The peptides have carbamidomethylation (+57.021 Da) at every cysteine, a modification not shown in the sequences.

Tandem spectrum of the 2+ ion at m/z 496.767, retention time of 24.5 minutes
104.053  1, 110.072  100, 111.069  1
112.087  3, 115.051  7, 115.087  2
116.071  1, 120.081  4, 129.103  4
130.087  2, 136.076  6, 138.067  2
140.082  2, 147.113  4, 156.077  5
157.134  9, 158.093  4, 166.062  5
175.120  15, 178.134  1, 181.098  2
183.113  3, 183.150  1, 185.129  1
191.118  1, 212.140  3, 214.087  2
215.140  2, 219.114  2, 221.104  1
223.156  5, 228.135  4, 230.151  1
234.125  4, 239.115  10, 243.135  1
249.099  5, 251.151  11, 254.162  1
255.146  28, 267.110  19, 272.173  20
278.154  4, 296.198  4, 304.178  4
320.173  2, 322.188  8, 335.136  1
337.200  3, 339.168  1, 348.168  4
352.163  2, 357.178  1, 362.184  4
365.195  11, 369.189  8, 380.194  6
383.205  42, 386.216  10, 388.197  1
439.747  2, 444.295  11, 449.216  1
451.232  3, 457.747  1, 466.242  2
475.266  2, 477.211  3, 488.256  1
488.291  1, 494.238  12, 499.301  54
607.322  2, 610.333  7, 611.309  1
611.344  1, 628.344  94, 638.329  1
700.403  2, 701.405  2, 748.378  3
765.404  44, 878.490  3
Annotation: 175.120 -> y1 +R, 272.173 -> y2 +P, 386.216 -> y3 +N, 499.301 -> y4 +L, 628.344 -> y5 +E, 765.404 -> y6 +H, 383.205 -> y6^2, 878.490 -> y7 +L, 439.747 -> y7^2, 115.051 -> b1 +(+43.01)-A, 228.135 -> b2 +L, 365.195 -> b3 +H, 494.238 -> b4 +E, 607.322 -> b5 +L, 158.093 -> y1-NH3, 254.162 -> y2-H2O, 255.146 -> y2-NH3, 369.189 -> y3-NH3, 610.333 -> y5-H2O, 748.378 -> y6-NH3, 337.200 -> a3, 466.242 -> a4, 488.256 -> prec-NH3^2, 215.140 -> EL-CO internal, 223.156 -> LH-CO internal, 239.115 -> HE-CO internal, 243.135 -> EL internal, 249.099 -> HE-H2O internal, 251.151 -> LH internal, 267.110 -> HE internal, 339.168 -> ELN-H2O internal, 357.178 -> ELN internal, 362.184 -> LHE-H2O internal, 380.194 -> LHE internal, 110.072 -> imm(H), 112.087 -> imm(R-NH3)
ID: (+43.01)-ALHELNPR
Match confidence: 0.99
Not ruled out: none found
Modifications: carbamylation on the N-terminus; Molecular formula: C42H69N15O13; Theoretical neutral mass: 991.5199 Da; Matched intensity: 81%; Bond coverage: 7 of 7; Protein match: Queuosine 5'-phosphate N-glycosylase/hydrolase (QNG1, Q5T6V5); Protein positions: 51-58; Protein's organism: Homo sapiens

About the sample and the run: The sample was sourced from Homo sapiens. The sample: clinical group: histologically normal; time: adult; material: monocytes; extract: basic reversed-phase peptide fractionation; method: basic reversed-phase fractionation, LTQ Orbitrap Velos; fraction: 16. Digestion enzyme: trypsin. Fragmentation method: HCD.